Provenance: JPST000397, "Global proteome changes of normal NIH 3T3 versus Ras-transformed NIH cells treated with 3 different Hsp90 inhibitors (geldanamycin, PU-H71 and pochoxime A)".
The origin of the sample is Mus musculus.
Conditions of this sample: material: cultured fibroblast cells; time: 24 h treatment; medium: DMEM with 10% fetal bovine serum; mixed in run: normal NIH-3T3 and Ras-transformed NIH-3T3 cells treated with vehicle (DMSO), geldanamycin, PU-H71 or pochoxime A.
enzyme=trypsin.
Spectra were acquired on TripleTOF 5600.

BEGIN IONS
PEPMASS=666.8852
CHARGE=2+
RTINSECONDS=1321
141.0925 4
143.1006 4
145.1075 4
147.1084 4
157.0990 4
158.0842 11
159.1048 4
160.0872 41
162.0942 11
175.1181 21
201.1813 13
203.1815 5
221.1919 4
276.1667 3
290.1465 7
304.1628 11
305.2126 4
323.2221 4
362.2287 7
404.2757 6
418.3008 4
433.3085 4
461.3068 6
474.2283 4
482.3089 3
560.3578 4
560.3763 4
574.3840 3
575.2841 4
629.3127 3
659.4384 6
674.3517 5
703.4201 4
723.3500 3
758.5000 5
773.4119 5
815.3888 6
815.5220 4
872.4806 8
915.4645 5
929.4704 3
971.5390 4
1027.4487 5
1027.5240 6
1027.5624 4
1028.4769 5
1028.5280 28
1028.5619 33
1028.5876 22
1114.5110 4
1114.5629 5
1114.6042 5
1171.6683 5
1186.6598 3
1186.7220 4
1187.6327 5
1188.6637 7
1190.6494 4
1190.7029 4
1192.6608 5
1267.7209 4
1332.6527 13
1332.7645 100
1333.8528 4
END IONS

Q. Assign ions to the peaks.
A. 175.1181 y1+, 290.1465 y2+, 305.2126 tag ion, 362.2287 b1+, 433.3085 a2+, 461.3068 b2+, 560.3763 b3+, 575.2841 y5+, 659.4384 b4+, 674.3517 y6+, 758.5000 b5+, 773.4119 y7+, 815.5220 b6+, 872.4806 y8+, 971.5390 y9+

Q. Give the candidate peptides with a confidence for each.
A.
1) [iTRAQ8plex]-GVVVVGVEDR	near certain

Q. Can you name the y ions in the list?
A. y1, y2, y5, y6, y7, y8 and y9.

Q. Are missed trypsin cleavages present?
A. Missed cleavages: none.

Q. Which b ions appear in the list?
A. b1, b2, b3, b4, b5 and b6.